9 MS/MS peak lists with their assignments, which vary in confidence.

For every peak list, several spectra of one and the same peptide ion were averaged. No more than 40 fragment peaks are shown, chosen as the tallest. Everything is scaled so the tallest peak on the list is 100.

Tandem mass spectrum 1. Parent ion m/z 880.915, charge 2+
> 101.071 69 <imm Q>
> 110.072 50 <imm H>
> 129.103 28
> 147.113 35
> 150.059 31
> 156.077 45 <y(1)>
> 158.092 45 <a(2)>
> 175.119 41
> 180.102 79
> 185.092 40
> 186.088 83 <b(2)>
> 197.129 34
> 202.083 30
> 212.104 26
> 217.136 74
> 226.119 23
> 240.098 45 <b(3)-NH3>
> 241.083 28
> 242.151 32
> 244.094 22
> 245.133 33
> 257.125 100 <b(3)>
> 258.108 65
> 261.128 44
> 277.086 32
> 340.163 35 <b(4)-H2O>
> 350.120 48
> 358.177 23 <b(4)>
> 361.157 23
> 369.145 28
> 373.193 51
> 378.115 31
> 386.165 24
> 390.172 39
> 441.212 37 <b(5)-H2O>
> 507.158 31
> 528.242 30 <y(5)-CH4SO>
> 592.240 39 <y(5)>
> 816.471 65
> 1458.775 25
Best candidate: NAATTAQAGGVQVSTM[+15.9949]TH
Reliability: 90%
Close rivals: none
Calculated monoisotopic mass: 1759.8159 Da

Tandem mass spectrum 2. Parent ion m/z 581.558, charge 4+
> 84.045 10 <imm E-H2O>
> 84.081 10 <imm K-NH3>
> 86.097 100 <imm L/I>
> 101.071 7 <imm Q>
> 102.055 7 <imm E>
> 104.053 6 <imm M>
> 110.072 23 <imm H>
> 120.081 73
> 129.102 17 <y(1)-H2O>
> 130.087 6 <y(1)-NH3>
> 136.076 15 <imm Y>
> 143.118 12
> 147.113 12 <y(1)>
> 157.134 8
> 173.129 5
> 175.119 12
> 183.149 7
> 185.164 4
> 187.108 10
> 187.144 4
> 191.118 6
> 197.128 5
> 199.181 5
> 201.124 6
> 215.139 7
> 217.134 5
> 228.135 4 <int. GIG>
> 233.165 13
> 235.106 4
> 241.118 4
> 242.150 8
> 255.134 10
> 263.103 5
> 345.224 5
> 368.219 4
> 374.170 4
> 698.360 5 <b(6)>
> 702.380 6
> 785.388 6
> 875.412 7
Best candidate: NYHIAVLPGDGIGPEVMTQALK
Reliability: 60%
Close rivals: none

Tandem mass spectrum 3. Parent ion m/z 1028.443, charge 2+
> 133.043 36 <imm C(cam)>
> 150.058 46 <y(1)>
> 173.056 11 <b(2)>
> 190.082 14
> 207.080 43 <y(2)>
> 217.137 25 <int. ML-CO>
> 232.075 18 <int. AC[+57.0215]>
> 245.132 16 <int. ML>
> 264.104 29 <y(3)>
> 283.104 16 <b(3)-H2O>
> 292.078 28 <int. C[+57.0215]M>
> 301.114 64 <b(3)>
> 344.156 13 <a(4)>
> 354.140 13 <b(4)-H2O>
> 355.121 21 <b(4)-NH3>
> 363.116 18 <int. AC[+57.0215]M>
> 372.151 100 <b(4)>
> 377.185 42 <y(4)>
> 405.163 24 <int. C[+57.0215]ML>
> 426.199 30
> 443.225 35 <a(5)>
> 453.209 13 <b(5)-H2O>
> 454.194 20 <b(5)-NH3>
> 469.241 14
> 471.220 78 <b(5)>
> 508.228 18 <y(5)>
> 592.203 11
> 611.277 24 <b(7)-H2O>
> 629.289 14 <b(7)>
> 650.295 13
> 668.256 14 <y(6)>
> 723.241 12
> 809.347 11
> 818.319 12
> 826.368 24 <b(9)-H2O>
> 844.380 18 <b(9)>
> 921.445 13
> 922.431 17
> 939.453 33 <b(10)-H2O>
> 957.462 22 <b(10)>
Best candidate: N[+0.9840]GQAVGTNTIGSSEAC[+57.0215]MLGGM
Reliability: 99%
Close rivals: none
Calculated monoisotopic mass: 2054.8707 Da

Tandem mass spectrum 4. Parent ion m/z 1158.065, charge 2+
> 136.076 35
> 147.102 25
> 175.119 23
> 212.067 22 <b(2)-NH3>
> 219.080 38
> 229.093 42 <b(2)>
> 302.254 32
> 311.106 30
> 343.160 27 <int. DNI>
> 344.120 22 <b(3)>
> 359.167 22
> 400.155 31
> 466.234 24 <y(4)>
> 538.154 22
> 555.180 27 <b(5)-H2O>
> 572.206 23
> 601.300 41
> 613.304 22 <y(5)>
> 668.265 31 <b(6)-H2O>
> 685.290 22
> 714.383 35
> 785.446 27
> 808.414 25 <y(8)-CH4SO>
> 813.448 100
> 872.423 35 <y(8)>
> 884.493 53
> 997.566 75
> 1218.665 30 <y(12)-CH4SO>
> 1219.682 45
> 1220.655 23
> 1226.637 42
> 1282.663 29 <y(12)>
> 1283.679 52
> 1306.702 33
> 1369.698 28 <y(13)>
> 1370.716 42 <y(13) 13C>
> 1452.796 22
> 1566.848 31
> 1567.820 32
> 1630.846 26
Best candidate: NNN[+0.9840]DNIFLSPLSISTAFAM[+15.9949]TK
Reliability: 75%
Close rivals: NNNDN[+0.9840]IFLSPLSISTAFAM[+15.9949]TK, probability 15%
Same sequence; the site is what is uncertain.

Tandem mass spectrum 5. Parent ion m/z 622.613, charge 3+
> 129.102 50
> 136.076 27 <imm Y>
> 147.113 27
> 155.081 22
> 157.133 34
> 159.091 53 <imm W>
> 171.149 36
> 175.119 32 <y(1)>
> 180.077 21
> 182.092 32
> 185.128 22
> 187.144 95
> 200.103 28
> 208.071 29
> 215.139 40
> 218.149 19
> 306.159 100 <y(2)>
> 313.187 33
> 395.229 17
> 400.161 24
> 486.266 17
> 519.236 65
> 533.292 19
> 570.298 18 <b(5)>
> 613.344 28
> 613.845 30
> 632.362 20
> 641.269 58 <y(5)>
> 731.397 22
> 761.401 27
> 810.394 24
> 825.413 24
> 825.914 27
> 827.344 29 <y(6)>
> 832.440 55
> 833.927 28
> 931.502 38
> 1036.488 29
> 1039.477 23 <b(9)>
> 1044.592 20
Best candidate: NGERLPQEDWGYDMR
Reliability: 90%
Close rivals: none
Calculated monoisotopic mass: 1864.8162 Da

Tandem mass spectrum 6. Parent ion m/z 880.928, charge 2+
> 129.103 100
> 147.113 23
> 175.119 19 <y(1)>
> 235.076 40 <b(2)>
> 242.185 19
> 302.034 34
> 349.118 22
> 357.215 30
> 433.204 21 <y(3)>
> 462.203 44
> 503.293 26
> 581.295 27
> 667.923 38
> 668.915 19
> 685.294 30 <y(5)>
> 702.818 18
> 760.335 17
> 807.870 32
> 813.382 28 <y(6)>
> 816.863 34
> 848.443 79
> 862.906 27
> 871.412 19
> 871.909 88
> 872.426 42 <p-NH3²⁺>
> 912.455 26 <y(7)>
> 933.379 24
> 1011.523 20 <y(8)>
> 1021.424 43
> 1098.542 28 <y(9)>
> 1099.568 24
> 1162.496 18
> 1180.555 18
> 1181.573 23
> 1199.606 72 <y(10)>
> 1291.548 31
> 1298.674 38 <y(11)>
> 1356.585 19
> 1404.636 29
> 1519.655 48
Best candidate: M[+15.9949]SN[+0.9840]LVTSVVKHDEER
Reliability: 99%
Close rivals: none
Calculated monoisotopic mass: 1759.8411 Da

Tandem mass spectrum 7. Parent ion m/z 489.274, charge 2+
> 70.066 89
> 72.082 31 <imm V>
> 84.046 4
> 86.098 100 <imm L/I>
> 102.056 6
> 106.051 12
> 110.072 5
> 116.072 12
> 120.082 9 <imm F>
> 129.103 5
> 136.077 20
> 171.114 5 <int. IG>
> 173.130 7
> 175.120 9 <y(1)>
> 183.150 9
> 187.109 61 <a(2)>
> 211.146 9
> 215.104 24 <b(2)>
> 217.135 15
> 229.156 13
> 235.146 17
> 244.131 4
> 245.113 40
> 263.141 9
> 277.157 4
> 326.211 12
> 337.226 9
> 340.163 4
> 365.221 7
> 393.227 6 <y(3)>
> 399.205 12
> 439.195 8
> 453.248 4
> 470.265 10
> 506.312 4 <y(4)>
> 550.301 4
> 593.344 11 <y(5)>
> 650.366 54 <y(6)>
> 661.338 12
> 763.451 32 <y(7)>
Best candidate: N[+0.9840]VIGSIFAR
Reliability: 99%
Close rivals: none
Calculated monoisotopic mass: 976.5342 Da

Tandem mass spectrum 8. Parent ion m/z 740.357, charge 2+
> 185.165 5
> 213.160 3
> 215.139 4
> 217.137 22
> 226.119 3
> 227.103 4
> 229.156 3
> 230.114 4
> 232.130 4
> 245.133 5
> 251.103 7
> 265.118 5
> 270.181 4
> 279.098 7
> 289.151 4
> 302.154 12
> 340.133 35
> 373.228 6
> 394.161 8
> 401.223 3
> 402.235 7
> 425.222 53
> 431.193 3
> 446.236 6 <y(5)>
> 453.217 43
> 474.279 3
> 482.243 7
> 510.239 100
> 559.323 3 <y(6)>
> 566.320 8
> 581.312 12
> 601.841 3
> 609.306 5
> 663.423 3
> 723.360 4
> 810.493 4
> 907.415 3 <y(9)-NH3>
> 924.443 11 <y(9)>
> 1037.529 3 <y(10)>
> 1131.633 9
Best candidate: N[+0.9840]GAQAISDYLGANGK
Reliability: 90%
Close rivals: none
Calculated monoisotopic mass: 1478.7001 Da

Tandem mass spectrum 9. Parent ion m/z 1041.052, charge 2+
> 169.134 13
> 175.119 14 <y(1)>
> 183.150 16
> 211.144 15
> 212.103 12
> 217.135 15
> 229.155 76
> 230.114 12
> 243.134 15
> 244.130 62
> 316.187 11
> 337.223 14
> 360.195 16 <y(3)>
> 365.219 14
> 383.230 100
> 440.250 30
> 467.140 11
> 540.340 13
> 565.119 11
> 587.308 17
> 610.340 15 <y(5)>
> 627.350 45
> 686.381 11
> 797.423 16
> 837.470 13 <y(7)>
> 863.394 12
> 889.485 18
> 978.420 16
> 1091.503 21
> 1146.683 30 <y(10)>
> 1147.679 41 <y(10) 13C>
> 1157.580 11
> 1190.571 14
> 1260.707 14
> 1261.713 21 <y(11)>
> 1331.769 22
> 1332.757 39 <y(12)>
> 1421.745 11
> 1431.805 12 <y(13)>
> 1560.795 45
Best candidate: MSGINFVAN[+0.9840]PLVNIHLQGR
Reliability: 70%
Close rivals: MSGINFVANPLVN[+0.9840]IHLQGR, probability 10%; MSGIN[+0.9840]FVANPLVNIHLQGR, probability 5%
Same sequence; the site is what is uncertain.

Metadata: Sample organism: Escherichia coli. The technique used to fragment the peptides was HCD.